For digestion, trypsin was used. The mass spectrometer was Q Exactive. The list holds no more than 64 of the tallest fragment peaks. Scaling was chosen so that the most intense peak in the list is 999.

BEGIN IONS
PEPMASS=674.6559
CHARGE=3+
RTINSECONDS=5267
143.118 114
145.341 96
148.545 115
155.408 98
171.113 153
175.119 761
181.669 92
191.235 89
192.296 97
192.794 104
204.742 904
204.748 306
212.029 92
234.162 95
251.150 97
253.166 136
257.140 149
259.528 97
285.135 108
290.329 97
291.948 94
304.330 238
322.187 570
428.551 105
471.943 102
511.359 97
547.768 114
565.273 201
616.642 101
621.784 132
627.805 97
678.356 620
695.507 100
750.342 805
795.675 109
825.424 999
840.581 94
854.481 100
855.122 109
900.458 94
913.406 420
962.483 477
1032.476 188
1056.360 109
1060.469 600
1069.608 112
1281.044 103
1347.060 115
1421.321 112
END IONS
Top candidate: LRDSYDYFHFLNEFR
Confidence: 0.99
PTMs: none
Molecular formula: C95H128N24O26
Intensity explained: 56%
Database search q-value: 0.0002
Precursor neutral mass: 2020.946 Da
Fragment matches:
825.424: y6
750.342: b6
175.119: y1
678.356: y5
1060.469: b8
322.187: y2
962.483: y7
913.406: b7
565.273: y4
1032.476: a8
257.140: int. FH-CO
253.166: b2-NH3
285.135: int. FH
627.805: y9-H2O^2+